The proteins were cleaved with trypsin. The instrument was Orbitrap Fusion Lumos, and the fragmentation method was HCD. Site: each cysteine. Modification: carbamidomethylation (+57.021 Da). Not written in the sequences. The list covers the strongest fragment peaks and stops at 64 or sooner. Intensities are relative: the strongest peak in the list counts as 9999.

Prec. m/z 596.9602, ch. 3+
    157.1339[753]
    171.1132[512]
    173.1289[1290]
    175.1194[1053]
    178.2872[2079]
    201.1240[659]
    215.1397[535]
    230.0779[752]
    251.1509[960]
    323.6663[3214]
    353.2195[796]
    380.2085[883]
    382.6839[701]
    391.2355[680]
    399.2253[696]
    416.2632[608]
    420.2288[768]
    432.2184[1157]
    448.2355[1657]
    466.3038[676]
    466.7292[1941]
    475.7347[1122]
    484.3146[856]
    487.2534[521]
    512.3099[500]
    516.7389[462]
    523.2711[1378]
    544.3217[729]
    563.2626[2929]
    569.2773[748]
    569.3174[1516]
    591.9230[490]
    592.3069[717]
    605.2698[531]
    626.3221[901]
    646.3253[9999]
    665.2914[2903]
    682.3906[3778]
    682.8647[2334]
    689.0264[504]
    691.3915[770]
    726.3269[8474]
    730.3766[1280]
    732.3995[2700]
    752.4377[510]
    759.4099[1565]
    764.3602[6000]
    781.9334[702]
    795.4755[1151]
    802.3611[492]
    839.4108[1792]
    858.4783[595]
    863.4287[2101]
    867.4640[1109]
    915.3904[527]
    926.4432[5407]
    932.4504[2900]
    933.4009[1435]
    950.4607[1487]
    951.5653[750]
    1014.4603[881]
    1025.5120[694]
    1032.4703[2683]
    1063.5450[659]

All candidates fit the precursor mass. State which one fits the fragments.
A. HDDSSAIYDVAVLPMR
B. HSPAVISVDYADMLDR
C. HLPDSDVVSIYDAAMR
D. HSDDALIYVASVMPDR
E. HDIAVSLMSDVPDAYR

C, which is HLPDSDVVSIYDAAMR.

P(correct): 99%
Fragment annotation: 173.1289 (internal-SI-CO) | 175.1194 (y1) | 201.1240 (internal-SI) | 251.1509 (b2) | 382.6839 (b7²⁺) | 432.2184 (b8²⁺) | 448.2355 (y4) | 466.7292 (b9-H2O²⁺) | 475.7347 (b9²⁺) | 523.2711 (b10-H2O²⁺) | 563.2626 (y5) | 665.2914 (b6) | 726.3269 (y6) | 764.3602 (b7) | 839.4108 (y7) | 863.4287 (b8) | 926.4432 (y8) | 932.4504 (b9-H2O) | 950.4607 (b9) | 1025.5120 (y9) | 1063.5450 (b10)